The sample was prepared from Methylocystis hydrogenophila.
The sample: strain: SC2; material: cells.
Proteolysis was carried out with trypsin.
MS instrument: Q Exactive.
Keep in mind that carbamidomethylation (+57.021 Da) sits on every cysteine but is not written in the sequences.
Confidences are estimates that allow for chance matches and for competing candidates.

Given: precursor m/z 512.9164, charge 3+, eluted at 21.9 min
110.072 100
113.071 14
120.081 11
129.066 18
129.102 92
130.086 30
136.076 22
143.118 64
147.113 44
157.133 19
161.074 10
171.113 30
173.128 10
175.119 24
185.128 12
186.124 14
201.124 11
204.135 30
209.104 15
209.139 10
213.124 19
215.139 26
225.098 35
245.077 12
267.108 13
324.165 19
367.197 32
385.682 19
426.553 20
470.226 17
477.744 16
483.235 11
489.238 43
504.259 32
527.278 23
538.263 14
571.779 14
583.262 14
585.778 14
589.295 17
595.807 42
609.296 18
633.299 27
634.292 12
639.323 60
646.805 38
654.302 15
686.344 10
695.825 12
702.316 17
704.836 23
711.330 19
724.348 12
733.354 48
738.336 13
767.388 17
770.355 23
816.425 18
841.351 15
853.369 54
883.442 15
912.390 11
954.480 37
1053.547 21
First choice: AGMSHVALHEHYGK, probability 0.99
PTMs: none
Formula: C67H101N21O19S
Monoisotopic mass: 1535.7303 Da
Error: -1.9 ppm
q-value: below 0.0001
Measured neutral mass: 1535.727 Da
Order not shown by the fragments: none
Labelled peaks:
110.072 immonium H
129.066 b2
129.102 y1-H2O
130.086 y1-NH3
136.076 immonium Y
143.118 int. VA-CO
147.113 y1
157.133 int. AL-CO
171.113 int. VA
185.128 int. AL
186.124 y2-H2O
204.135 y2
225.098 int. SH
267.108 int. HE
324.165 int. SHV
367.197 y3
385.682 y6++
426.553 y11+++
477.744 y8++
489.238 y13+++
504.259 y4
527.278 y9++
583.262 b6
585.778 b11++
595.807 y10++
633.299 y5
639.323 y11++
654.302 b7
695.825 b13++
704.836 y12++
724.348 y13-H2O++
733.354 y13++
767.388 b8
770.355 y6
883.442 y7
954.480 y8
1053.547 y9